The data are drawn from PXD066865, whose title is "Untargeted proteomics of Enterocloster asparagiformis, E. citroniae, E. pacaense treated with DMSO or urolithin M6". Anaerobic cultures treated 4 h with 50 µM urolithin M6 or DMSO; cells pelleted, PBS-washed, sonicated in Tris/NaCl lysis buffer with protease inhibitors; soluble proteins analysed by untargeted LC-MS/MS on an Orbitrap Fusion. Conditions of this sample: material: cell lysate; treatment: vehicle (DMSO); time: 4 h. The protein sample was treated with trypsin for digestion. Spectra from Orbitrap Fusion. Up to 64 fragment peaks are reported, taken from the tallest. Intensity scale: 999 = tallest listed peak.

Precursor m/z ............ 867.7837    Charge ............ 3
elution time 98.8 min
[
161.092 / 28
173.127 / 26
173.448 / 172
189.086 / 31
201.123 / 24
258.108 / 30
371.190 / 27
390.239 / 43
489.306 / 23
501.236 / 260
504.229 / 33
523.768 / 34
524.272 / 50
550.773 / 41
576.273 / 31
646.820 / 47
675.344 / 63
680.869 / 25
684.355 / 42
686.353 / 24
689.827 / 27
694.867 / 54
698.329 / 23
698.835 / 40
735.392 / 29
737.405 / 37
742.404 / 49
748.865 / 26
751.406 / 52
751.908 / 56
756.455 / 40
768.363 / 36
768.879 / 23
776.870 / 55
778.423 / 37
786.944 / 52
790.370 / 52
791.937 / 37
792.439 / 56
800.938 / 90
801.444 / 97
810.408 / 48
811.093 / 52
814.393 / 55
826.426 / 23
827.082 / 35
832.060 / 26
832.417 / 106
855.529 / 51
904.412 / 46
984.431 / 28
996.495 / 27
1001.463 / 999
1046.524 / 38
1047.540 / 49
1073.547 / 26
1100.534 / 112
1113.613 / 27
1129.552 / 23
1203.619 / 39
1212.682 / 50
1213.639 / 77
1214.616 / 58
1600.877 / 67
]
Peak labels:
y5: 576.27
y6 +V: 675.34
y7 +D: 790.37
y8 +N: 904.41
y9 +P: 1001.46
y9^2: 501.24
y10 +V: 1100.53
y10^2: 550.77
b2 +TS: 189.09
b5 +SLD: 504.23
b13^2: 694.87
b14^2 +L: 751.41
b15 +V: 1600.88
b15^2: 800.94
y9-17: 984.43
b3-18: 258.11
b4-18: 371.19
b13-17^2: 686.35
b14-18^2: 742.40
b15-18^2: 791.94
b15-17^2: 792.44
a2: 161.09
internal SL-28: 173.13
internal SL: 201.12
b14^2 M+1: 751.91
b15^2 M+1: 801.44
Shortlist: {"TSSLDELKDKATVLVPNDVSNEAR": "90%"}
PTMs: none; Error: -0.0 ppm; Share of listed intensity explained: 59%; Cleavages seen: 9 of 23; Organism: Enterocloster citroniae; Residues whose order the peaks leave open: T1-S2, S3-D5, E6-V13, S20-R24